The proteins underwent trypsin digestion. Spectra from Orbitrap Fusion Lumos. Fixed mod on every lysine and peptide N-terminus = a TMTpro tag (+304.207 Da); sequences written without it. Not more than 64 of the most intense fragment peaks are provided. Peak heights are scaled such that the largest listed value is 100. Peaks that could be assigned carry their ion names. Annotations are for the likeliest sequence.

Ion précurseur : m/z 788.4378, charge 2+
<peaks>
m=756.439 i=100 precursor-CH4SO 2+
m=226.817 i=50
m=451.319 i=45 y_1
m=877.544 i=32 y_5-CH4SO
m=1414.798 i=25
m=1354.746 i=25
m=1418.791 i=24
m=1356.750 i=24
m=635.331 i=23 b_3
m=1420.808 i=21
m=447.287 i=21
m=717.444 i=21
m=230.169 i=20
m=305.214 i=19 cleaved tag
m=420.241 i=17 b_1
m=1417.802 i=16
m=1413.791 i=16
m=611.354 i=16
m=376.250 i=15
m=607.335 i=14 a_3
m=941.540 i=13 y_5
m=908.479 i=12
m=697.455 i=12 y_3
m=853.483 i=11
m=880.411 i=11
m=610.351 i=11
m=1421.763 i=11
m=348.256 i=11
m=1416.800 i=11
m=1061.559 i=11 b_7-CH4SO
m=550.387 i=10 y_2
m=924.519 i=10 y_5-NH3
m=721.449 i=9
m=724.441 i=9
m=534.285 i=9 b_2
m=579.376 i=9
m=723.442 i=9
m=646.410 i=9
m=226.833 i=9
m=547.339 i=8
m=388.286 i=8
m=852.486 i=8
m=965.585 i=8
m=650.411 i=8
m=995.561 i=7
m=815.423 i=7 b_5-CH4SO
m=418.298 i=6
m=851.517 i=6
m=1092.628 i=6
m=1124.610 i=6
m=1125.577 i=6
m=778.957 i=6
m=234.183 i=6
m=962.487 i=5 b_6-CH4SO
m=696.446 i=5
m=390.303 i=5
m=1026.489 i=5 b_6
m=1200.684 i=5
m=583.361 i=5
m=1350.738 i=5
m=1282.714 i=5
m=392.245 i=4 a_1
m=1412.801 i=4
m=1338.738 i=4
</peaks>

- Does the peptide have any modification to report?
  Yes, the peptide carries oxidation on M5.

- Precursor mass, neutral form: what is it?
  1574.861 Da, calculated as (m/z − 1.00728) × 2.

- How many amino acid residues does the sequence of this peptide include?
  8 residues.

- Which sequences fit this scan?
  DNTPM[+15.9949]FVK
P(correct): 99%
Alternative assignments: none

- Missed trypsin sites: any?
  None present.

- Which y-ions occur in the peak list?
  y1, y2, y3 and y5.